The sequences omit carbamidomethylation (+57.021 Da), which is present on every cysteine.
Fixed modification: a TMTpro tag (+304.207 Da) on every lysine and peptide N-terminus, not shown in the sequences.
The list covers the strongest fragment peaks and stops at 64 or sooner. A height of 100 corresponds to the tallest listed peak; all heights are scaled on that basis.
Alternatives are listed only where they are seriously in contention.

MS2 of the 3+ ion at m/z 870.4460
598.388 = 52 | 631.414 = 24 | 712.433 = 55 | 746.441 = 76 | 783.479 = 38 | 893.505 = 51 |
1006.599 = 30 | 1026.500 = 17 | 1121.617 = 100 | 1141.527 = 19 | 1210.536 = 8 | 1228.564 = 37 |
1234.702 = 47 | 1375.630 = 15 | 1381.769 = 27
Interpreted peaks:
598.39,y2
712.43,y3
783.48,y4
1026.50,y5
1141.53,y6
1228.56,y7
1375.63,y8
631.41,b3
746.44,b4
893.51,b5
1006.60,b6
1121.62,b7
1234.70,b8
1381.77,b9
1210.54,y7-H2O
Suggested sequence: VVQDFIDIFSDY(+79.97)ANFK
Chance of being right: 99%
PTMs: phosphorylation on Y12; Elemental formula: C107[13C]14H180N21[15N]4O36P; Bond coverage: 12 of 15; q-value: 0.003; Source protein: Receptor-type tyrosine-protein phosphatase epsilon (PTPRE, P23469); Organism: Homo sapiens; Neutral mass: 2608.316 Da; Order not shown by the fragments: V1-Q3, F15-K16

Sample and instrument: The origin of the sample is Homo sapiens. Phosphoproteomics study of how lung adenocarcinoma cells with ROS1 fusions adapt their signalling shortly after ALK/ROS1 kinase inhibition, focusing on Mig6 and EGFR feedback. Patient-derived ROS1 fusion cells (Cuto28) were treated with DMSO, afatinib, crizotinib or entrectinib, alone or combined with afatinib, in triplicate. The samples were TMT-multiplexed with a pooled boosting channel and profiled for tyrosine and global phosphorylation. Experimental condition: strain: Cuto28 (ROS1 fusion lung adenocarcinoma cell line); material: cells. Enzymatic digestion was performed using trypsin. Spectra were acquired on Q Exactive.